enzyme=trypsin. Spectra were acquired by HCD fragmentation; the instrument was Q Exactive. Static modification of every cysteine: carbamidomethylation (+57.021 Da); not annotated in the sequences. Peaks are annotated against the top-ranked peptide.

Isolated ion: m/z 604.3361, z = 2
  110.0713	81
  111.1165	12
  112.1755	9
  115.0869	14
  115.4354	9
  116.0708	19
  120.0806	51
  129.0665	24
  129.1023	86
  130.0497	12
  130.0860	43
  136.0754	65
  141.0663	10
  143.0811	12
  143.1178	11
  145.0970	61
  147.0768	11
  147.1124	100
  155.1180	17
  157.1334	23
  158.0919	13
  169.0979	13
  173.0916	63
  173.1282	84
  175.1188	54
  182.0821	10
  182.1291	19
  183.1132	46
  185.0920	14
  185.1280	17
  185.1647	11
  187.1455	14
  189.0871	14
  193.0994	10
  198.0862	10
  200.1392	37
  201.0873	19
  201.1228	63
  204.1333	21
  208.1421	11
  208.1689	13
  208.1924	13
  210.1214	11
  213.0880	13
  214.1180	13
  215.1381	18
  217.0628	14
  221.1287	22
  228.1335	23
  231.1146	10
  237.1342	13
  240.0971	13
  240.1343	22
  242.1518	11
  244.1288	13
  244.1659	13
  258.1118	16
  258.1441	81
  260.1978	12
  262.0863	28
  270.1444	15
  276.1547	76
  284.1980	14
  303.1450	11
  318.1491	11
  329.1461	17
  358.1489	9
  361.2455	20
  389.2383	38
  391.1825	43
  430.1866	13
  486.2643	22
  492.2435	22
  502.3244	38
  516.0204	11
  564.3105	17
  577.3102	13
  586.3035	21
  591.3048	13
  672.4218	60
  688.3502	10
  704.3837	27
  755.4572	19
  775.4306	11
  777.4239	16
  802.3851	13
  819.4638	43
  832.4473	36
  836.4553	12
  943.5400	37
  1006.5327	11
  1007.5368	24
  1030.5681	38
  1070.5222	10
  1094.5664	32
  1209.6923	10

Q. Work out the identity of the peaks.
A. 147.11 y1, 129.10 y1-H2O, 173.13 a2, 258.14 y2-H2O, 276.15 y2, 201.12 b2, 672.42 y6, 183.11 b2-H2O, 130.09 y1-NH3, 819.46 y7, 389.24 y3, 1030.57 y10-CH4SO, 502.32 y4, 943.54 y9-CH4SO, 1094.57 y10, 1007.54 y9, 270.14 b3-H2O, 284.20 int GIL, 318.15 int M[Oxidation]GI

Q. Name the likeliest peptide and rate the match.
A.
1. ISSTM[Oxidation]GILLEK 99%

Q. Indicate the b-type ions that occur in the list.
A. b2.

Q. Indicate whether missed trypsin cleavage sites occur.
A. No, none.